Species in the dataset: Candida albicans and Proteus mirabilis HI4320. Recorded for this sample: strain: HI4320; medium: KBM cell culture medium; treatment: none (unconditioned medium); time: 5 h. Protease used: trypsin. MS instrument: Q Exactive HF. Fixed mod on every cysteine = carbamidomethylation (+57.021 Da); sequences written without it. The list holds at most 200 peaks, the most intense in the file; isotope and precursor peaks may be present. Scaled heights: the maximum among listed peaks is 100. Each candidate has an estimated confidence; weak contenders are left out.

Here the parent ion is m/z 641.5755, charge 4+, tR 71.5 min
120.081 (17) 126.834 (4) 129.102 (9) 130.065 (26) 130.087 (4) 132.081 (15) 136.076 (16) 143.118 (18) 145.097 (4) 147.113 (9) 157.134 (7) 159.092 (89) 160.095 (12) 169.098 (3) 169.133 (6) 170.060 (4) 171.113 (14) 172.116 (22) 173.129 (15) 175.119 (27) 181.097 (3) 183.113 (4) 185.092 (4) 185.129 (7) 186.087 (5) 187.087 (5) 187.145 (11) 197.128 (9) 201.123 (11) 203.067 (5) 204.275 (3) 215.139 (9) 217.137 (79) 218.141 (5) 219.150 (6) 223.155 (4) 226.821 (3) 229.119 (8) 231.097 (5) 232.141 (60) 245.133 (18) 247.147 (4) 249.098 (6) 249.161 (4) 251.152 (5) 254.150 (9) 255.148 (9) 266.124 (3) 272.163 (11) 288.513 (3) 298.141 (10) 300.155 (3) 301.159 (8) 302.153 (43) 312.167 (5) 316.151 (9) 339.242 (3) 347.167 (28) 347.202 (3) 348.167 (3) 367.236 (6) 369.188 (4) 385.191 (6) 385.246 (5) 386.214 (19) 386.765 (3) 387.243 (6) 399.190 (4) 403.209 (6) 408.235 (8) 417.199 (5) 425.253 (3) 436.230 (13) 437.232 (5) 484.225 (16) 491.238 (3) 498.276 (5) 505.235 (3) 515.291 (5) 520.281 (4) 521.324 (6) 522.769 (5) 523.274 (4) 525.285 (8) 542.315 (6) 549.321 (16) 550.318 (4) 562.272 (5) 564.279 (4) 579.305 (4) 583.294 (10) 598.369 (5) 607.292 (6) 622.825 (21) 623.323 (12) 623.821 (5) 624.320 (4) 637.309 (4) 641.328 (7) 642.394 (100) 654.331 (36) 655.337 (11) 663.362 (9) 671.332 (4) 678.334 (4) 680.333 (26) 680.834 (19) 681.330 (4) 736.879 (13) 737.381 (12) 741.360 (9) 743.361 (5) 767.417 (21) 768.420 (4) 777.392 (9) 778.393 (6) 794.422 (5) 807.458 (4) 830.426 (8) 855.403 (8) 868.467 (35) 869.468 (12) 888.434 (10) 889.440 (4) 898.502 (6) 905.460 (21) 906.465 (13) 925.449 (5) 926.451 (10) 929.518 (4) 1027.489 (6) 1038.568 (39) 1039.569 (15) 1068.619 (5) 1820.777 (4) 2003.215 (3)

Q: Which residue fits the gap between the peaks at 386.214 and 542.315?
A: The spacing comes out at 156.101. That corresponds to arginine (R), residue mass 156.101.

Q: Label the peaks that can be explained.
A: 143.118 a2, 159.092 imm(W), 160.095 imm(W) isotope, 171.113 b2, 175.119 y1, 298.141 int(IDS-H2O), 316.151 int(IDS), 369.188 y3-NH3, 386.214 y3, 408.235 a4, 417.199 int(DSLT), 436.230 b4, 437.232 b4 isotope, 521.324 a5, 522.769 y9 2+, 523.274 y9 2+ isotope, 525.285 y4-NH3, 542.315 y4, 549.321 b5, 579.305 y10 2+, 622.825 y11 2+, 623.323 y11 2+ isotope, 623.821 y11 2+ 2nd isotope, 624.320 y11 2+ 3rd isotope, 637.309 parent-NH3 4+, 654.331 y5-NH3, 655.337 y5-NH3 isotope, 663.362 b6, 671.332 y12-H2O 2+, 680.333 y12 2+, 680.834 y12 2+ isotope, 681.330 y12 2+ 2nd isotope, 736.879 y13 2+, 737.381 y13 2+ isotope, 741.360 y6-NH3, 777.392 b7, 778.393 b7 isotope, 855.403 y7-NH3, 888.434 b8-NH3, 889.440 b8-NH3 isotope, 905.460 b8, 906.465 b8 isotope, 925.449 y8-H2O, 926.451 y8-NH3, 1027.489 y9-NH3

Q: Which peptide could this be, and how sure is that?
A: VAQHINNQWIDSLTANSERPNR (prob. 99%)